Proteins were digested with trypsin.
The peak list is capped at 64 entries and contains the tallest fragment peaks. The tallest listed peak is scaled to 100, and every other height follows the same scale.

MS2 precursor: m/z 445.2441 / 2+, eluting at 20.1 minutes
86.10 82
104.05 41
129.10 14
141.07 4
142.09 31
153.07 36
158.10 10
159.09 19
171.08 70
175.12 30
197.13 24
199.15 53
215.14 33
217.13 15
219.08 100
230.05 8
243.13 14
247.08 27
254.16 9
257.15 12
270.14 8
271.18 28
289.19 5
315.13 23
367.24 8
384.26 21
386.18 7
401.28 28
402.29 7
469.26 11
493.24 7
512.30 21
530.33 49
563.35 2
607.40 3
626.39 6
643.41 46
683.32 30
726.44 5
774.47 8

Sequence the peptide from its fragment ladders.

Given a precursor m/z of 445.2441 and a charge of 2+, the neutral mass equals 888.474 Da.

The y series is read from the C-terminus and starts from water plus a proton (19.018):
y1 175.12: +156.10 = R
y3 401.28: +226.16 = a mass that would fit L/I + L/I
y4 530.33: +129.05 = E
y5 643.41: +113.08 = L/I
y6 774.47: +131.06 = M
What is left from the last y ion to MH+: 115.01 = D

From these steps alone: DMLE<226.16>R. Each L may be isoleucine.

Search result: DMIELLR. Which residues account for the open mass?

226.16: LL, 226.168 by calculation
Calculated mass 888.474 Da; observed 888.474 Da.

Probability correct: 99%
Matched peaks: 175.12 is y1; 401.28 is y3; 530.33 is y4; 643.41 is y5; 774.47 is y6; 247.08 is b2; 158.10 is y1-17; 271.18 is y2-17; 384.26 is y3-17; 512.30 is y4-18; 257.15 is y4-17^2; 626.39 is y5-17; 219.08 is a2; 215.14 is internal IE-28; 243.13 is internal IE; 86.10 is immonium L/I; 104.05 is immonium M